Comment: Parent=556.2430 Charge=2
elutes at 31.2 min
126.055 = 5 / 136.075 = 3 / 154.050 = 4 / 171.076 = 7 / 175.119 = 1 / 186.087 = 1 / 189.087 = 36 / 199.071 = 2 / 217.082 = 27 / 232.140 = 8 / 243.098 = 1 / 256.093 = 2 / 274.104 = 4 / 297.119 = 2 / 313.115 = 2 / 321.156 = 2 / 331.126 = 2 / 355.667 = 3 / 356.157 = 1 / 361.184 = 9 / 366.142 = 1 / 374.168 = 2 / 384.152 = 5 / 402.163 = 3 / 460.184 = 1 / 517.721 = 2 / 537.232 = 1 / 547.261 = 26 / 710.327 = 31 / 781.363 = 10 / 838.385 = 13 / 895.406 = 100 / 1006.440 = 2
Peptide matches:
1) SEGGAYWEGR [high]
Modifications: none | Chemical formula: C48H66N14O17 | Intensity explained: 91% | Bond coverage: 8 of 9 | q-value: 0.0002 | Protein match: ATP-dependent RNA helicase (FGENESH: predicted gene_10.327, A0A0K3CIY5) | Location: 736-745 | Organism: Rhodotorula toruloides | Precursor neutral mass: 1110.471 Da
Labelled peaks: {"y1": 175.119, "y2": 232.140, "y3": 361.184, "y4": 547.261, "y5": 710.327, "y5++": 355.667, "y6": 781.363, "y7": 838.385, "y8": 895.406, "b2": 217.082, "b3": 274.104, "b4": 331.126, "b5": 402.163, "y9-H2O": 1006.440, "b2-H2O": 199.071, "b3-H2O": 256.093, "b4-H2O": 313.115, "b5-H2O": 384.152, "a2": 189.087, "a5": 374.168, "internal GGA": 186.087, "Y immonium": 136.075}

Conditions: Species listed for the study: Yarrowia lipolytica and Rhodotorula toruloides. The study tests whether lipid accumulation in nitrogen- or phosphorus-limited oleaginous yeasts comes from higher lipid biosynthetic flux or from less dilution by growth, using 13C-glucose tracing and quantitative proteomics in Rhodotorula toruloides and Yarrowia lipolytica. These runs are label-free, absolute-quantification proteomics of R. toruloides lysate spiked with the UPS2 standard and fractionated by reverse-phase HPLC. Experimental condition: strain: IFO0880; material: cells; method: label-free data-dependent acquisition, Orbitrap Fusion Lumos. Enzymatic digestion was performed using trypsin. Method used for fragmentation: HCD.